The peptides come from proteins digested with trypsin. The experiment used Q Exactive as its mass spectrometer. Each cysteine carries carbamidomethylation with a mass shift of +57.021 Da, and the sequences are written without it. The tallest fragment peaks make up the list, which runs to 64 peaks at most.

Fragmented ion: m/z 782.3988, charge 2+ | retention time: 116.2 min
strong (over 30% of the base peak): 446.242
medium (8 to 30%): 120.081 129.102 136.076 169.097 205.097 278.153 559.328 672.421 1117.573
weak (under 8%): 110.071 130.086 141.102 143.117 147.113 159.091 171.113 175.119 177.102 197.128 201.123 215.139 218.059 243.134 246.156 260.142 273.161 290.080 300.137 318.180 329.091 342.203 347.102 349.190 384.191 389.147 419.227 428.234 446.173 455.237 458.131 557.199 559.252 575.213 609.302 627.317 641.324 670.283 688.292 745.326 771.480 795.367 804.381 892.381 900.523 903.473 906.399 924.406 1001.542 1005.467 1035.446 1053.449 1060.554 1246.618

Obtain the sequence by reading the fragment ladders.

Precursor record: m/z 782.3988 | charge 2+ | neutral mass 1562.783 Da.

Reading the y ions from the C-terminus, with water plus a proton (19.018) as the start:
y1 147.113: +128.095 = K
y2 278.153: +131.040 = M
y3 349.190: +71.037 = A
y4 446.242: +97.052 = P
y5 559.328: +113.086 = L/I
y7 771.480: +212.152 = a gap (could be L/I + V, in either order)
y8 900.523: +129.043 = E
y9 1060.554: +160.031 = C(+57.02)
y10 1117.573: +57.019 = G
y11 1246.618: +129.045 = E
The gap from the last y ion to the whole peptide (MH+) is 317.17, which corresponds to an open gap

b fragments, read from the N-terminus, starting with one proton (1.007):
b2 205.097: +204.090 = a gap (could be F + G, in either order)
b3 318.180: +113.083 = L/I
b? 892.381: +574.201 = an open gap
b? 1005.467: +113.086 = L/I

From b 892.381, y 771.480 and the neutral mass: 99.06 = V

Sequence with mass gaps: [204.090]LEGCEVLLPAMK. L is written for L/I.

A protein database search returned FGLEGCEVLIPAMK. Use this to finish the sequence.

204.090 Da is FG, whose residues add up to 204.090.
Calculated mass 1562.784 Da; observed 1562.783 Da.

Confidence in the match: 99%
Identified fragments:
  147.113 y1
  278.153 y2
  349.190 y3
  446.242 y4
  559.328 y5
  771.480 y7
  900.523 y8
  1060.554 y9
  1117.573 y10
  1246.618 y11
  205.097 b2
  318.180 b3
  892.381 b8
  1005.467 b9
  129.102 y1-H2O
  130.086 y1-NH3
  260.142 y2-H2O
  428.234 y4-H2O
  177.102 a2
  141.102 internal PA-CO
  143.117 internal GL-CO
  169.097 internal PA
  171.113 internal GL
  215.139 internal LE-CO
  218.059 internal GC
  243.134 internal LE
  290.080 internal CE
  300.137 internal PAM
  329.091 internal EGC-H2O
  342.203 internal EVL
  347.102 internal EGC
  389.147 internal CEV
  446.173 internal GCEV
  120.081 imm(F)